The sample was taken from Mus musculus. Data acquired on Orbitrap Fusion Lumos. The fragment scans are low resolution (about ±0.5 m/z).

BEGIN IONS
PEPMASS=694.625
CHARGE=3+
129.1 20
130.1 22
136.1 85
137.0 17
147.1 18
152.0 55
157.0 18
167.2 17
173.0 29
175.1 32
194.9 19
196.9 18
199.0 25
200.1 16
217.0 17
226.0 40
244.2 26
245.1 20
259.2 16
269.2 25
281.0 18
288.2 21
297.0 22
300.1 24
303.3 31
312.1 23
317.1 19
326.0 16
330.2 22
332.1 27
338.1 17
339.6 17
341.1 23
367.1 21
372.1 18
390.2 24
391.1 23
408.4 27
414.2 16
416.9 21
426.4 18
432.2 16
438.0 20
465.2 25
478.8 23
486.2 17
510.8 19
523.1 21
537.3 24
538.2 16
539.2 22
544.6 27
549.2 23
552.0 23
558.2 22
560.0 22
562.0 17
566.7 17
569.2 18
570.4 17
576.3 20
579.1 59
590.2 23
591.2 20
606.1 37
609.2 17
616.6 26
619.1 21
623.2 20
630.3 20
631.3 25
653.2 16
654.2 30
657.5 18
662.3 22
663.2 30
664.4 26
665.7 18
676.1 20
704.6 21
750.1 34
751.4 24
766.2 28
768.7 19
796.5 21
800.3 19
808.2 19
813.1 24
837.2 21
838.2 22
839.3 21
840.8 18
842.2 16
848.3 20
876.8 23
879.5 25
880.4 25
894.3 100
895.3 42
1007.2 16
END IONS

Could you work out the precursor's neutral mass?
First m/z − 1.00728, then × 3: 2080.853 Da.

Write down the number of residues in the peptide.
Number of residues: 19.

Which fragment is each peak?
y1 +R at 175.1, y2 +Q at 303.3, y2++ at 152.0, y3 +S at 390.2, y4 +F at 537.3, y7 +SGS[Phospho] at 848.3, y6-H3PO4 at 663.2, b3-H2O at 341.1, b6-H3PO4 at 654.2, parent-H3PO4+++ at 662.3

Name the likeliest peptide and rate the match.
EDNLS[Phospho]LPGAIGSSGS[Phospho]FSQR
Confidence in the match: 0.90

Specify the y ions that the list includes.
y1, y2, y3, y4 and y7.

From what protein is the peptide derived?
FYVE, RhoGEF and PH domain-containing protein 5 (Fgd5, Q80UZ0), residues 335 to 353.

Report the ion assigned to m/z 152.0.
The signal at m/z 152.0 corresponds to y2++, namely the last 2 residues (QR), charge 2+.